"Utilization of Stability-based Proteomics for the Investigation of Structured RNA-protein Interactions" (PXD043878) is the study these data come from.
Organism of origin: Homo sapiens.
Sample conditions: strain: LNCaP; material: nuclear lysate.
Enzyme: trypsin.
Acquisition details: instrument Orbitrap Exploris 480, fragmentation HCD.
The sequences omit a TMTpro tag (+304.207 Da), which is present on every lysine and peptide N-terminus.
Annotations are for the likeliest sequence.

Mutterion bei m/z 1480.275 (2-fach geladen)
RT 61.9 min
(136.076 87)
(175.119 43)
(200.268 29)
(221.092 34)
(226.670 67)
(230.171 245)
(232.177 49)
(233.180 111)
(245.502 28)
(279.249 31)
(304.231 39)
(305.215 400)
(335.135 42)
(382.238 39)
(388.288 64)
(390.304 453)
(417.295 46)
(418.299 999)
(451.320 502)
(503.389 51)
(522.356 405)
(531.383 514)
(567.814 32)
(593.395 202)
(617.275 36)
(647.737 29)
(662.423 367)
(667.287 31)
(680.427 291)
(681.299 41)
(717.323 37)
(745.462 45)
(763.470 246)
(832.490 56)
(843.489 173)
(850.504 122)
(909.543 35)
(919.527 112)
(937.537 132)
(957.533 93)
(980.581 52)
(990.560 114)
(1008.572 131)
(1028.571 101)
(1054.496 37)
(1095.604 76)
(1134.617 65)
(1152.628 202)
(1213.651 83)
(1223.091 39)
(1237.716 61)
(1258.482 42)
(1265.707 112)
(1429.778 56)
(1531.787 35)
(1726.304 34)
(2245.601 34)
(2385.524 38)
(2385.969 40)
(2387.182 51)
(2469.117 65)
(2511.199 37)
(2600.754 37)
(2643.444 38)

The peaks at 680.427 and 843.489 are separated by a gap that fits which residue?
The match is tyrosine (Y): gap 163.062, residue mass 163.063.

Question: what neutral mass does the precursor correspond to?
(m/z − 1.00728) × 2 = 2958.535 Da.

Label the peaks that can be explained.
451.320 (y1 +K); 522.356 (y2 +A); 593.395 (y3 +A); 680.427 (y4 +S); 843.489 (y5 +Y); 957.533 (y6 +N); 1028.571 (y7 +A); 1213.651 (y9 +GQ); 1531.787 (y12 +GNF); 418.299 (b1 +I); 531.383 (b2 +I); 662.423 (b3 +M); 763.470 (b4 +T); 850.504 (b5 +S); 937.537 (b6 +S); 1008.572 (b7 +A); 1095.604 (b8 +S); 1152.628 (b9 +G); 1265.707 (b10 +I); 745.462 (b4-H2O); 832.490 (b5-H2O); 919.527 (b6-H2O); 990.560 (b7-H2O); 1134.617 (b9-H2O); 390.304 (a1); 503.389 (a2); 909.543 (a6); 980.581 (a7); 1237.716 (a10); 221.092 (internal YG); 335.135 (internal YGN); 136.076 (immonium Y); 305.215 (cleaved tag)

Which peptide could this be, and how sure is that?
IIMTSSASGIYGNFGQANYSAAK, probability 99%